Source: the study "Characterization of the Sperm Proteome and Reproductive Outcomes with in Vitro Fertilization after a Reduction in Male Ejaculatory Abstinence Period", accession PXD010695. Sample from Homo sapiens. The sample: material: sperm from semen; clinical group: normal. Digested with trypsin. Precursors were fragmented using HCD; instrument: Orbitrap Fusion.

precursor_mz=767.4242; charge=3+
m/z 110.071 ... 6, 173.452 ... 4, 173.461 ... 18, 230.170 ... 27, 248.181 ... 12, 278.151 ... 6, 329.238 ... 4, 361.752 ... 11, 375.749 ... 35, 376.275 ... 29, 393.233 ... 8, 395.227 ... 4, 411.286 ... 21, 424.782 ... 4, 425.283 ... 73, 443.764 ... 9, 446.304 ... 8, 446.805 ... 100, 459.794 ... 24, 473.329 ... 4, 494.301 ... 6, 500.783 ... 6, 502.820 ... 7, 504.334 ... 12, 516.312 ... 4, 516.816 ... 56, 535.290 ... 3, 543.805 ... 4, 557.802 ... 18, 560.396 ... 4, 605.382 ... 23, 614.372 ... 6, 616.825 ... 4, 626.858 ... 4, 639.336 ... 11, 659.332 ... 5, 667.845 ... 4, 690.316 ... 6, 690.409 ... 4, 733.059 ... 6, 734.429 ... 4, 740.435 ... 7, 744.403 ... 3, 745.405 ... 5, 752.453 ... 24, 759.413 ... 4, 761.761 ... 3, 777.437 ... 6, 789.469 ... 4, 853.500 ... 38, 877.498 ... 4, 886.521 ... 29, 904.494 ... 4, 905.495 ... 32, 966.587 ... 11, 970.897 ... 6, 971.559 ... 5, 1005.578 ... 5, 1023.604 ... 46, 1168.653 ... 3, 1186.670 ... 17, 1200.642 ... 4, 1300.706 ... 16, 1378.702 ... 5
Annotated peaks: 230.170 [whole tag]; 375.749 [b2++]; 376.275 [y1]; 393.233 [b1]; 425.283 [b3++]; 500.783 [b4++]; 504.334 [y2]; 557.802 [b5++]; 605.382 [y3]; 639.336 [b6++]; 659.332 [b7-NH3++]; 667.845 [b7++]; 752.453 [y4]; 853.500 [y5]; 966.587 [y6]; 1023.604 [y7]; 1168.653 [y8-H2O]; 1186.670 [y8]; 1300.706 [y9]
Sequence: (+229.16)-YK(+229.16)VC(+47.98)NYGLTFTQK(+229.16) 90%
Mods: a TMT 6/10/11-plex tag on the N-terminus, a TMT 6/10/11-plex tag on K2, trioxidation on C4 and a TMT 6/10/11-plex tag on K13
Molecular formula: C96[13C]12H169N20[15N]3O29S
Error: +0.7 ppm
Intensity explained: 46%
Cleavages seen: 12 of 12
Species: Homo sapiens
Neutral mass: 2299.251 Da
Residues the ladder does not order: none